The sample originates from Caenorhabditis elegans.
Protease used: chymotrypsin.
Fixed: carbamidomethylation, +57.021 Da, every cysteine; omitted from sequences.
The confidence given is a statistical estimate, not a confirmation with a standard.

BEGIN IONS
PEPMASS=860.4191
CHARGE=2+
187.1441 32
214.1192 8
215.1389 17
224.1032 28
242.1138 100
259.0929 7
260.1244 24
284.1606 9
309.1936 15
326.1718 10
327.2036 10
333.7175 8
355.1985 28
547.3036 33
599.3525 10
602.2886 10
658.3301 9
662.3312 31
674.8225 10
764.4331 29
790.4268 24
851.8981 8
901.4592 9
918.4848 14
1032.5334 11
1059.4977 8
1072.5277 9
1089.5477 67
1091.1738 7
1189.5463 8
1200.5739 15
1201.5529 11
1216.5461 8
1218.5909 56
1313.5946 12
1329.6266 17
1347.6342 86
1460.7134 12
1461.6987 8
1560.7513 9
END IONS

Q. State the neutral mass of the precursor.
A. (m/z − 1.00728) × 2 = 1718.824 Da.

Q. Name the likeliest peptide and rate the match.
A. {"ASTIEEGNQKDRCVL": "very strong"}

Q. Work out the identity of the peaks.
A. 187.14 -> internal TI-CO, 215.14 -> internal TI, 242.11 -> b3-H2O, 259.09 -> internal EE, 260.12 -> b3, 355.20 -> b4-H2O, 547.30 -> y4, 662.33 -> y5, 790.43 -> y6, 901.46 -> y7-NH3, 918.48 -> y7, 1032.53 -> y8, 1072.53 -> y9-NH3, 1089.55 -> y9, 1200.57 -> y10-H2O, 1218.59 -> y10, 1347.63 -> y11, 1460.71 -> y12